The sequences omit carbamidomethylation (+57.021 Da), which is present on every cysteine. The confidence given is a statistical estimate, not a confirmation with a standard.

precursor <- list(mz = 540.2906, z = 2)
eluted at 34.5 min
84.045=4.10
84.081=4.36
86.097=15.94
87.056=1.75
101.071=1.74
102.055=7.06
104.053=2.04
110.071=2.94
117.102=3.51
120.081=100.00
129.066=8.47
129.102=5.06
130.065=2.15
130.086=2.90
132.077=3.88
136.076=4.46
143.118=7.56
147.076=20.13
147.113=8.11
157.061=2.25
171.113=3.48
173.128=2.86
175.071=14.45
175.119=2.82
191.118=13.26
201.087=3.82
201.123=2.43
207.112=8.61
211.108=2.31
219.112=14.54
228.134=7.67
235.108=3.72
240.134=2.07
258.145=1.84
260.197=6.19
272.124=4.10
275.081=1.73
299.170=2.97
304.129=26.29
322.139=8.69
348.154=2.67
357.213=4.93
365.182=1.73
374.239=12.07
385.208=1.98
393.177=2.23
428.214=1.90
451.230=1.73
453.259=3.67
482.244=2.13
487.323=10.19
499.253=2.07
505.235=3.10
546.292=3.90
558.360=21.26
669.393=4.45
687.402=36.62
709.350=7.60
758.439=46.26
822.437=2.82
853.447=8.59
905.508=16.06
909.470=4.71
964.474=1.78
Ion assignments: 147.11 is y(1)+ | 260.20 is y(2)+ | 374.24 is y(3)+ | 487.32 is y(4)+ | 558.36 is y(5)+ | 687.40 is y(6)+ | 758.44 is y(7)+ | 905.51 is y(8)+ | 453.26 is y(8)++ | 175.07 is b(2)+ | 322.14 is b(3)+ | 393.18 is b(4)+ | 129.10 is y(1)-H2O+ | 130.09 is y(1)-NH3+ | 357.21 is y(3)-NH3+ | 669.39 is y(6)-H2O+ | 157.06 is b(2)-H2O+ | 304.13 is b(3)-H2O+ | 147.08 is a(2)+ | 365.18 is a(4)+ | 191.12 is FA-CO internal | 201.09 is AE internal | 207.11 is SF-CO internal | 219.11 is FA internal | 228.13 is LN internal | 235.11 is SF internal | 272.12 is AEA internal | 299.17 is ALN internal | 348.15 is FAE internal | 385.21 is AEAL internal | 428.21 is EALN internal | 84.05 is imm(E-H2O) | 84.08 is imm(K-NH3) | 86.10 is imm(L/I) | 87.06 is imm(N) | 102.06 is imm(E) | 120.08 is imm(F)
First choice: SSFAEALNLK (prob. 99%)
PTMs: none | Molecular formula: C48H78N12O16 | Monoisotopic mass: 1078.5659 Da | Precursor error: +0.7 ppm | Bond coverage: 8 of 9 | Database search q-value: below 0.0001 | Protein's organism: Nezara viridula | Observed mass: 1078.567 Da

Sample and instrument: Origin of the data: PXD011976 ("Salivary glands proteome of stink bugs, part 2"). Species of origin: Nezara viridula. The sample: material: salivary glands; sex and stage: mature female; extract: soluble protein extract, trypsin digest. Digestion: trypsin. The measurements were made on Q Exactive Plus.